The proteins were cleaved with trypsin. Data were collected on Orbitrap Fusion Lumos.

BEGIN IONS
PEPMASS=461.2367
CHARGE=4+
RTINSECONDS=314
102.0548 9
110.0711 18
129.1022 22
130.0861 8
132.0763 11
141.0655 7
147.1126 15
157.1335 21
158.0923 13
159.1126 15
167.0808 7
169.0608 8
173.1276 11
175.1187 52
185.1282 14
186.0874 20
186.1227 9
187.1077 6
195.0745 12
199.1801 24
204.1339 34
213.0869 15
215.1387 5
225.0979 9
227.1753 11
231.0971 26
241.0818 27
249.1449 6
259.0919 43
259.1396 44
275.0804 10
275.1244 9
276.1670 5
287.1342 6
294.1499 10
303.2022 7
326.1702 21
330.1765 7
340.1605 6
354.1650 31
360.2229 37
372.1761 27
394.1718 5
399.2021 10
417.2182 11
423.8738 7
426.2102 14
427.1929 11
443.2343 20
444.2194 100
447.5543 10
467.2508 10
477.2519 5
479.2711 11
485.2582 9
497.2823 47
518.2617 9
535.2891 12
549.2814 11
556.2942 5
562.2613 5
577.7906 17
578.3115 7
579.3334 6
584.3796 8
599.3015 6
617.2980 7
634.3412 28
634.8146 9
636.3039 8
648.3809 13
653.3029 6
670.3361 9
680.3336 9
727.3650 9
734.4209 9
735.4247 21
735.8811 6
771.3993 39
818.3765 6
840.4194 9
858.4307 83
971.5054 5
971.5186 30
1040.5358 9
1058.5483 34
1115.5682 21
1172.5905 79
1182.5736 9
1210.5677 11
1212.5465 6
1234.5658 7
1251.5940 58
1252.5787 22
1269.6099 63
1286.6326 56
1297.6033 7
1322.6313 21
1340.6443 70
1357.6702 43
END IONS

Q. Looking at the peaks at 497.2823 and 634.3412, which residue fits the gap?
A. The spacing of 137.0589 matches histidine (H), whose residue mass is 137.0589.

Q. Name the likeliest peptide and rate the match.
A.
- EEILANGGSLSHHHGVGK 0.99

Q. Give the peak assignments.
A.
102.0548: a1
110.0711: H immonium
129.1022: y1-H2O
130.0861: y1-NH3
147.1126: y1
157.1335: int. LA-CO
158.0923: int. AN-CO
185.1282: int. LA
186.0874: int. AN
186.1227: y2-H2O
187.1077: y2-NH3
199.1801: int. IL-CO
204.1339: y2
225.0979: int. SH
227.1753: int. IL
231.0971: a2
241.0818: b2-H2O
249.1449: y5^2
259.0919: b2
275.1244: int. HH
303.2022: y3
354.1650: b3-H2O
360.2229: y4
372.1761: b3
467.2508: b4-H2O
477.2519: y9-H2O^2
485.2582: b4
497.2823: y5
549.2814: y11-H2O^2
556.2942: b5
577.7906: y12-H2O^2
634.3412: y6
634.8146: y13-H2O^2
670.3361: b6
727.3650: b7
735.8811: y15^2
771.3993: y7
840.4194: y8-H2O
858.4307: y8
971.5186: y9
1040.5358: y10-H2O
1058.5483: y10
1115.5682: y11
1172.5905: y12
1269.6099: y13-NH3
1286.6326: y13
1340.6443: y14-NH3
1357.6702: y14